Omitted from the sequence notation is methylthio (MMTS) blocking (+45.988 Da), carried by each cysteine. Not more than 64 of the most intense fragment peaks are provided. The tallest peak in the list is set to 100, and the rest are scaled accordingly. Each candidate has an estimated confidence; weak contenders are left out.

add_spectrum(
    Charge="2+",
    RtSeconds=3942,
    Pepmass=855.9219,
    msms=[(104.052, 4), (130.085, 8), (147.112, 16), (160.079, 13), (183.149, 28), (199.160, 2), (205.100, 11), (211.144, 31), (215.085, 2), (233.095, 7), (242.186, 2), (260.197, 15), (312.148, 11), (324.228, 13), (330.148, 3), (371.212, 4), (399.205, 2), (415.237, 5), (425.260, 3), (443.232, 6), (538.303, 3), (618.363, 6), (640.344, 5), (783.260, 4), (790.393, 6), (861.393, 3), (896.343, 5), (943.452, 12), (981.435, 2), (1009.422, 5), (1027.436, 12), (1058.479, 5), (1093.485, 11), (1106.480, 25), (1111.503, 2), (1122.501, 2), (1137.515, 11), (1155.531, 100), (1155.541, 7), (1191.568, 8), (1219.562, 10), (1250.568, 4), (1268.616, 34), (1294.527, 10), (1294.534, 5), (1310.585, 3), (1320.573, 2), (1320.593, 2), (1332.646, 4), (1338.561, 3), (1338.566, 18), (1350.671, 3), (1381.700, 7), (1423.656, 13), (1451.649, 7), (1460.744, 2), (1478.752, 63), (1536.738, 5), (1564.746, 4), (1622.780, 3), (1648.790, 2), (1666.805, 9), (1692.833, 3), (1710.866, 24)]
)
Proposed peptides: {"MTPILPDSTDMNILK plus a sodium ion in place of a proton (+21.982 Da), site not determined": 0.90}
Peak identities: 104.052 imm. M; 130.085 y1-NH3; 147.112 y1; 183.149 internal PI-CO; 205.100 a2; 211.144 internal PI; 215.085 b2-H2O; 233.095 b2; 242.186 y2-H2O; 260.197 y2; 324.228 internal PIL; 330.148 b3; 415.237 a4; 443.232 b4; 538.303 b5-H2O; 618.363 y5; 1058.479 y9; 1093.485 b10; 1137.515 y10-H2O; 1155.531 y10; 1268.616 y11; 1338.566 b12; 1381.700 y12; 1423.656 a13; 1451.649 b13; 1460.744 y13-H2O; 1478.752 y13; 1536.738 a14; 1564.746 b14

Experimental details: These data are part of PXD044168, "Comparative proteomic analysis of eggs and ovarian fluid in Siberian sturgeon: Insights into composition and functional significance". The sample material stems from Acipenser baerii. Digestion enzyme: trypsin. Acquisition was done on Orbitrap Exploris 480.